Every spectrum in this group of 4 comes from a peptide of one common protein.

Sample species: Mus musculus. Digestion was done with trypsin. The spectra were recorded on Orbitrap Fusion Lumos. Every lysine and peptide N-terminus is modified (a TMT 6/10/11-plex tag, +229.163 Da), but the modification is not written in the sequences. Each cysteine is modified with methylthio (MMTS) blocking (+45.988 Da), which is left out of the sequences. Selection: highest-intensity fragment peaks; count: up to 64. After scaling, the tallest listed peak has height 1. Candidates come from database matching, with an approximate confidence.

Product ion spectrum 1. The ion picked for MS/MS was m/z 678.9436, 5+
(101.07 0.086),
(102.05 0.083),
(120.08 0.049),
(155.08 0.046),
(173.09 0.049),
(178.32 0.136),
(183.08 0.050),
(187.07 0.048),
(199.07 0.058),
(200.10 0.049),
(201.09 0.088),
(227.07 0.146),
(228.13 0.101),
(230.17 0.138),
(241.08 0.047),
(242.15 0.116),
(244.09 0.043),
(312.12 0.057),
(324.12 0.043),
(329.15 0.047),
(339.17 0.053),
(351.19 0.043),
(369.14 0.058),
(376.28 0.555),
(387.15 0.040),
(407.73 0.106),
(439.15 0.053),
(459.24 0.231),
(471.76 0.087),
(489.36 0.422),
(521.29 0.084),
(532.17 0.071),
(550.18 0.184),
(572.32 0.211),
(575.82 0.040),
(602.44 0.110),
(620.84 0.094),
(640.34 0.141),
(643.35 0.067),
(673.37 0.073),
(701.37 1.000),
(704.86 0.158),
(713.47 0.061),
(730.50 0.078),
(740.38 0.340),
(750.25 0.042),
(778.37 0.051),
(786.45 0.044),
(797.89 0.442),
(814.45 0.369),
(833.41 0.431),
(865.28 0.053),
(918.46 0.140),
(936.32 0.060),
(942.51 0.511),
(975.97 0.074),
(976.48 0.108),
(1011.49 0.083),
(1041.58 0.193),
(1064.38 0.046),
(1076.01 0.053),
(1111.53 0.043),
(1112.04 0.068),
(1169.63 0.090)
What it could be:
* NDLQ[+0.9840]LQVQAEADGLADAEERCDQLIK, confident
Peak identities:
701.37: b4
376.28: y1
942.51: b6
797.89: y11++
833.41: y12++
489.36: y2
814.45: b5
740.38: y10++
459.24: b2
572.32: b3
1041.58: b7
550.18: int(ERCD)
704.86: y9++
640.34: y8++
918.46: y14++
230.17: cleaved tag
242.15: int(LQ)
602.44: y3
976.48: y15++ 13C
228.13: int(QV)
1169.63: b8
201.09: int(AE)
101.07: immonium Q
102.05: immonium E
1011.49: y16++
730.50: y4
975.97: y15++
673.37: a4
1112.04: y18++ 13C
713.47: y4-NH3
1076.01: y17++
183.08: int(AE-H2O)
200.10: int(QA)
173.09: int(AE-CO)
187.07: int(AD)
329.15: int(QAE)
786.45: a5
1111.53: y18++
244.09: int(DQ)
575.82: y7++
387.15: int(AEAD)

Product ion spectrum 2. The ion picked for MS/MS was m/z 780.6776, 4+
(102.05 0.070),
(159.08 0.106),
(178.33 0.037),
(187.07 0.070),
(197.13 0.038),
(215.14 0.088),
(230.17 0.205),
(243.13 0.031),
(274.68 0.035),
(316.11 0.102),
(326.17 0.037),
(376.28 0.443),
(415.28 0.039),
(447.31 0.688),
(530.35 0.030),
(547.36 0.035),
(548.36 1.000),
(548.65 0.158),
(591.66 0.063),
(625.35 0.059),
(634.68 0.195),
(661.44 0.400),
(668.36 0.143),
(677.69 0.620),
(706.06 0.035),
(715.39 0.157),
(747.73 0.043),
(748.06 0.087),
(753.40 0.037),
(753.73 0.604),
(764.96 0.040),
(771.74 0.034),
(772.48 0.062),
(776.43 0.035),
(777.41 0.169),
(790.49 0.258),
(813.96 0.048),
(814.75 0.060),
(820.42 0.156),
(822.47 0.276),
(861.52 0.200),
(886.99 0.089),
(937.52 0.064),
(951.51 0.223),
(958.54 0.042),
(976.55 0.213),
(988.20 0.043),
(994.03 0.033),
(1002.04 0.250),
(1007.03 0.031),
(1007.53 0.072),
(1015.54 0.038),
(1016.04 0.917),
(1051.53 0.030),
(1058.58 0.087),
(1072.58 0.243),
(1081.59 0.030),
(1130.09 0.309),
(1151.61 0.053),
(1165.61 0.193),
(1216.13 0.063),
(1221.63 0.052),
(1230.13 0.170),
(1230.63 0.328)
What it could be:
* IKELTERAEDEEEIN[+0.9840]AELTAK, confident
Peak identities:
548.36: y3
1016.04: b13++
447.31: y2
677.69: b13+++
753.73: b15+++
376.28: y1
661.44: y4
1230.63: b17++ 13C
1130.09: b15++
822.47: b10++
790.49: y5
1072.58: b14++
951.51: b12++
976.55: y7
230.17: cleaved tag
861.52: y6
634.68: b12+++
1165.61: b16++
1230.13: b17++
777.41: b16+++
548.65: b10+++
715.39: b14+++
820.42: b17+++
159.08: int(N[+0.9840]A-CO)
316.11: int(AED)
886.99: b11++
215.14: int(LT)
1007.53: b13-NH3++
187.07: int(N[+0.9840]A)
102.05: immonium E
591.66: b11+++
772.48: y5-H2O
1221.63: b17-NH3++
813.96: b10-NH3++
958.54: y7-H2O
764.96: b9++
415.28: b3++
197.13: int(LT-H2O)
274.68: y3++
776.43: precursor-NH3++++
1007.03: b13-H2O++
243.13: int(EL)
530.35: y3-H2O

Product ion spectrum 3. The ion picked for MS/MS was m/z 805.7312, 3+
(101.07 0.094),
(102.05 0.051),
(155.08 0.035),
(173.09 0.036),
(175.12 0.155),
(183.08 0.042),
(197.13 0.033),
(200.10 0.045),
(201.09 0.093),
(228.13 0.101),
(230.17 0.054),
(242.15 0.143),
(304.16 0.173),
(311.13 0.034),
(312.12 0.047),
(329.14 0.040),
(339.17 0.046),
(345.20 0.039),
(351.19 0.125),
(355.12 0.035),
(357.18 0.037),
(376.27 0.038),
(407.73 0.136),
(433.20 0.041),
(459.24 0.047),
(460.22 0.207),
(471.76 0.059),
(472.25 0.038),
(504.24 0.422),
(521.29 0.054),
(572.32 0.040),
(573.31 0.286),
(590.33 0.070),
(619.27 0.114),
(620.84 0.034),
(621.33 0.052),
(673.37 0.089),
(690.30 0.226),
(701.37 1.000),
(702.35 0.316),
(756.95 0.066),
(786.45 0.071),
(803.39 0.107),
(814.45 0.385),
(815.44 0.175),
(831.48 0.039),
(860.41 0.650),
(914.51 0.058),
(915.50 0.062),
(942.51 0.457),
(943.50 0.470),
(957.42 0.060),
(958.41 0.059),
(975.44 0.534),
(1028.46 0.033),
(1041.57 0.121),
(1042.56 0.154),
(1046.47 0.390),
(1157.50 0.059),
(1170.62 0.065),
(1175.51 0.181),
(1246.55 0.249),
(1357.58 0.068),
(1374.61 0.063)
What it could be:
* N[+0.9840]DLQLQVQAEADGLADAEER, confident
Peak identities:
701.37: b4
860.41: y8
975.44: y9
942.51: b6
504.24: y4
1046.47: y10
814.45: b5
573.31: b3
1246.55: y12
690.30: y6
460.22: b2
1175.51: y11
304.16: y2
175.12: y1
242.15: int(LQ)
1041.57: b7
619.27: y5
803.39: y7
228.13: int(QV)
101.07: immonium Q
201.09: int(AE)
673.37: a4
786.45: a5
1357.58: y13-NH3
1374.61: y13
957.42: y9-H2O
958.41: y9-NH3
1157.50: y11-H2O
914.51: a6
230.17: cleaved tag
102.05: immonium E
200.10: int(QA)
183.08: int(AE-H2O)
433.20: y3
329.14: int(QAE)
345.20: b1
357.18: int(DLQ)
173.09: int(AE-CO)
311.13: int(QAE-H2O)
1028.46: y10-H2O

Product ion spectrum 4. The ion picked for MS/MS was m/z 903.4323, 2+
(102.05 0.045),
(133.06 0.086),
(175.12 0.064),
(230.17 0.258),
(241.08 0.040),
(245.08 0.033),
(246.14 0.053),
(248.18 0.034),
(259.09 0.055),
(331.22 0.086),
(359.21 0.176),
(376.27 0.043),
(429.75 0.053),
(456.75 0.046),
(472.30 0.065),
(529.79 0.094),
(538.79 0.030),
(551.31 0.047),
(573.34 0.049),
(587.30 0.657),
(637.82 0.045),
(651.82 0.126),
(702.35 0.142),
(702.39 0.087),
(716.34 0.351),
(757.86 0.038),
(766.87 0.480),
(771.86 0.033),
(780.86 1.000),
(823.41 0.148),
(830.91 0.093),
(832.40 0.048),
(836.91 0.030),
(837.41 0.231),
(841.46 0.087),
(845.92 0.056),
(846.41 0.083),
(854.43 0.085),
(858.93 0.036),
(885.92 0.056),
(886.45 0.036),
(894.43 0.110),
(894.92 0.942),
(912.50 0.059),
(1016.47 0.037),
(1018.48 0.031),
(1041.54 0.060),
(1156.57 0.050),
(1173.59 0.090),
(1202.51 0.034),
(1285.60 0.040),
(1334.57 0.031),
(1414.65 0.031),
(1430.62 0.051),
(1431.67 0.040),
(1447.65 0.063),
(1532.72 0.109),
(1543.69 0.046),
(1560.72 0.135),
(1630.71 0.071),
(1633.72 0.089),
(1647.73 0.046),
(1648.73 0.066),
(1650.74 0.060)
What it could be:
* ELTERAEDEEEIN, confident
Peak identities:
780.86: b11++
894.92: precursor-NH3++
587.30: b8++
716.34: b10++
230.17: cleaved tag
837.41: b12++
359.21: b1
1560.72: b11
651.82: b9++
894.43: precursor-H2O++
1532.72: a11
529.79: b7++
1173.59: b8
702.39: b4
841.46: b5-NH3
331.22: a1
133.06: y1
472.30: b2
1447.65: y12
1041.54: b7-NH3
912.50: b6-NH3
259.09: int(EE)
246.14: y2
1430.62: y12-NH3
1156.57: b8-NH3
573.34: b3
1543.69: b11-NH3
456.75: b6-NH3++
102.05: immonium E
1431.67: b10
241.08: int(EE-H2O)
1285.60: b9-NH3
245.08: int(ED)
771.86: b11-H2O++
1334.57: y11
1414.65: b10-NH3

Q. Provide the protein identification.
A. Myosin-4 (Myh4, Q5SX39).